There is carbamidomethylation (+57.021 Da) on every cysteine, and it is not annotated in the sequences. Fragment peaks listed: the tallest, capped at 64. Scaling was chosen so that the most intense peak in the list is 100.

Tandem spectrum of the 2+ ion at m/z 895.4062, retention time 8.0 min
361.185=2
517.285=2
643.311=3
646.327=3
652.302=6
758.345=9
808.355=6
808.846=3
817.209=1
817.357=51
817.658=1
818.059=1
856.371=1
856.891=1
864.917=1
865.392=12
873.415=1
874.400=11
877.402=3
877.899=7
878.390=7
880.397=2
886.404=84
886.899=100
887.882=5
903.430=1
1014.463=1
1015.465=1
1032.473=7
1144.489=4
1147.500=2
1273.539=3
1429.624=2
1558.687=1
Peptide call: ASGAAERDEQEEREGR - 99%
Monoisotopic mass: 1788.7987 Da
Precursor error: -0.5 ppm
Cleavages seen: 9 of 15
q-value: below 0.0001
Protein: Small ribosomal subunit protein uS2 (rpsB, Q1D1H9)
Organism: Myxococcus xanthus
Measured neutral mass: 1788.798 Da
Order not fixed by the main ion series: A1-E6, Q10-E11
What each peak is:
886.899	parent-17^2+
886.404	parent-18^2+
758.345	b8
1032.473	y8
808.355	b15^2+
652.302	y10^2+
1144.489	b11
646.327	y5
1273.539	b12
643.311	b7
517.285	y4
1147.500	y9
1429.624	b13
361.185	y3
1558.687	b14
903.430	y7
1014.463	y8-18

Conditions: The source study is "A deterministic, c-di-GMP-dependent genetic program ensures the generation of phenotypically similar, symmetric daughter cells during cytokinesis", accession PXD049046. The sample derives from Myxococcus xanthus. Sample conditions: material: cells; treatment: biotin 100 µM and cephalexin 35 µg/ml; time: 4 h; medium: 1% CTT liquid medium; extract: streptavidin enrichment of biotinylated proteins, on-bead tryptic digest. The peptides result from digestion with trypsin. The mass spectrometer used was Orbitrap Exploris 480, with HCD as the fragmentation method.